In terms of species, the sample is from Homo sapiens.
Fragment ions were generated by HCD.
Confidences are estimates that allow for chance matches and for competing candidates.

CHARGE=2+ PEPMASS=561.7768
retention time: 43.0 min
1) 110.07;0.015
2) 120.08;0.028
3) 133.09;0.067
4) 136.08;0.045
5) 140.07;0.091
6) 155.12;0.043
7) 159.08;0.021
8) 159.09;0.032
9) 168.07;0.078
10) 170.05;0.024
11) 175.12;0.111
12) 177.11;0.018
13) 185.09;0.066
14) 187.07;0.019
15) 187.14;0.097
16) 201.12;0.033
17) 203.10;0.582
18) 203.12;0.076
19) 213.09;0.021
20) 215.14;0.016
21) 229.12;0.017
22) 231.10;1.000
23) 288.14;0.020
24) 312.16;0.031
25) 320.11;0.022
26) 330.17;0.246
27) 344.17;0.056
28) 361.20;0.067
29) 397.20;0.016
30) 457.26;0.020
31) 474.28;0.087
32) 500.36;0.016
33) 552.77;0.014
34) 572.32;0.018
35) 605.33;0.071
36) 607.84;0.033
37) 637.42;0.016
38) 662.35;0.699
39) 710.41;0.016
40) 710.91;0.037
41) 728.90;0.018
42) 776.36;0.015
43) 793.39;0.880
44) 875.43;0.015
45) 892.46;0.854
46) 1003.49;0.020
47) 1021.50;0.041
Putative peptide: TEVMGMLWR
Reliability: very high, 99%
Monoisotopic mass: 1121.5362 Da; Mass error: +2.6 ppm; Protein: Epsin-3 (EPN3, Q9H201); Location: 54-62; Species: Homo sapiens; Measured neutral mass: 1121.539 Da; Order not shown by the fragments: none
Marked peaks:
* 159.09 = imm W
* 175.12 = y1
* 201.12 = internal EV-CO
* 203.10 = a2
* 213.09 = b2-H2O
* 229.12 = internal EV
* 231.10 = b2
* 288.14 = internal VMG
* 312.16 = b3-H2O
* 320.11 = internal MGM
* 330.17 = b3
* 344.17 = y2-NH3
* 361.20 = y2
* 397.20 = y6++
* 457.26 = y3-NH3
* 474.28 = y3
* 552.77 = parent-H2O++
* 605.33 = y4
* 662.35 = y5
* 776.36 = y6-NH3
* 793.39 = y6
* 875.43 = y7-NH3
* 892.46 = y7
* 1003.49 = y8-H2O
* 1021.50 = y8